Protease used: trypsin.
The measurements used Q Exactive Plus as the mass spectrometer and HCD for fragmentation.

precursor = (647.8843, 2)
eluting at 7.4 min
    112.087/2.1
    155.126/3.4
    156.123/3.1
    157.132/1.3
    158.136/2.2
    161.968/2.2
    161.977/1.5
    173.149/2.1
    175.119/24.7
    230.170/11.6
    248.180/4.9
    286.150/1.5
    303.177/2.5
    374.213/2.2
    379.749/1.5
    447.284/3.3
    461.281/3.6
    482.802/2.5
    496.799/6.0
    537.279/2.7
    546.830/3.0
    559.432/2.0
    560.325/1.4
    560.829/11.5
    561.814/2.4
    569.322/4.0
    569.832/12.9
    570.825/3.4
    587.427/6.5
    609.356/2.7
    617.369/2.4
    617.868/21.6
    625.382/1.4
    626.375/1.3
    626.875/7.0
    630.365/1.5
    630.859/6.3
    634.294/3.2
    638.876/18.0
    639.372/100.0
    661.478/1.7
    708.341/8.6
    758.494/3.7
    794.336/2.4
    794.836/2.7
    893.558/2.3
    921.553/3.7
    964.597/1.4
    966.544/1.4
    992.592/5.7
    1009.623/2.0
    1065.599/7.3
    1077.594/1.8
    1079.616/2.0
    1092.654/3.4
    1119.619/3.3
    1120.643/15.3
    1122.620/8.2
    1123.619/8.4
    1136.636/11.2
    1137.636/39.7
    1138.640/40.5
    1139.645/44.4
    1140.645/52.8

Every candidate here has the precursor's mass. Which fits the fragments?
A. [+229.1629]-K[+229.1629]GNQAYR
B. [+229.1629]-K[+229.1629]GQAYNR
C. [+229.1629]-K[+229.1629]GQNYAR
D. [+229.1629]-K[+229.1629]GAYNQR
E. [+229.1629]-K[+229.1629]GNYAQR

E = [+229.1629]-K[+229.1629]GNYAQR. The b and y ion matches total 7 for A, 5 for B, 5 for C, 8 for D and 13 for E.

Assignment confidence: very strong
Peak assignments: 639.372 = precursor-NH3^2, 175.119 = y_1, 638.876 = precursor-H2O^2, 1120.643 = b_6, 230.170 = whole tag, 560.829 = b_6^2, 708.341 = y_6, 587.427 = b_1, 496.799 = b_5^2, 992.592 = b_5, 758.494 = b_3, 921.553 = b_4, 461.281 = b_4^2, 1092.654 = a_6, 634.294 = y_5-NH3, 537.279 = y_4, 303.177 = y_2, 893.558 = a_4, 374.213 = y_3, 112.087 = immonium R-NH3, 559.432 = a_1, 286.150 = y_2-NH3, 964.597 = a_5